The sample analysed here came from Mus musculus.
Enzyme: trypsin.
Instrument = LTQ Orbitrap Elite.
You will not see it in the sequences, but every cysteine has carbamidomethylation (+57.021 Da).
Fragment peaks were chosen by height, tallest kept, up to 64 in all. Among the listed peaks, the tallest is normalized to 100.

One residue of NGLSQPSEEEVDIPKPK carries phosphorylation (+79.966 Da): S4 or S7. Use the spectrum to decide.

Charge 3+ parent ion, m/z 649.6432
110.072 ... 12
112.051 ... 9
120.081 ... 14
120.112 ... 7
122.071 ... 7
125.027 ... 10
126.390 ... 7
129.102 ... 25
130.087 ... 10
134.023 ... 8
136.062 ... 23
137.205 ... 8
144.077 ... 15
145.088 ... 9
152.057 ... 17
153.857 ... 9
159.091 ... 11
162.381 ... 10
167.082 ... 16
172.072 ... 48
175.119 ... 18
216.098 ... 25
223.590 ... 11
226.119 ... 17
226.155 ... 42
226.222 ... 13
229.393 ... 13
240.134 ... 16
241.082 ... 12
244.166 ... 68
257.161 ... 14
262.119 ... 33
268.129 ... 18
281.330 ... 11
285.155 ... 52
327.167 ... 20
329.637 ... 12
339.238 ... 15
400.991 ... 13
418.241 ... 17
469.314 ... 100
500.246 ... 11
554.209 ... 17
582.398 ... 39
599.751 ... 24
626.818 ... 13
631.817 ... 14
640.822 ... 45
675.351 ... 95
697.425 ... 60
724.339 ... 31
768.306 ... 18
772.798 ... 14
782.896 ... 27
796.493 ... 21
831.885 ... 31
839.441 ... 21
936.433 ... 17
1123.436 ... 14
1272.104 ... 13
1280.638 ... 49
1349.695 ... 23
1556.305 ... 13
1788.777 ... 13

The answer is S7, corresponding to NGLSQPS(+79.97)EEEVDIPKPK. The evidence from b5 at 500.246 and y12^2 at 724.339 fits S7 and not S4.

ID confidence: high, 99%
Interpreted peaks:
| m/z | ion |
|---|---|
| 129.10 | y1-18 |
| 130.09 | y1-17 |
| 144.08 | a2 |
| 172.07 | b2 |
| 216.10 | int(SQ) |
| 226.12 | int(QP) |
| 226.16 | y2-18 |
| 244.17 | y2 |
| 257.16 | a3 |
| 268.13 | b3-17 |
| 285.16 | b3 |
| 339.24 | int(IPK) |
| 469.31 | y4 |
| 500.25 | b5 |
| 582.40 | y5 |
| 675.35 | y12-98^2 |
| 697.43 | y6 |
| 724.34 | y12^2 |
| 782.90 | y14-98^2 |
| 796.49 | y7 |
| 831.89 | y14^2 |
| 839.44 | y15-98^2 |
| 1349.70 | y12-98 |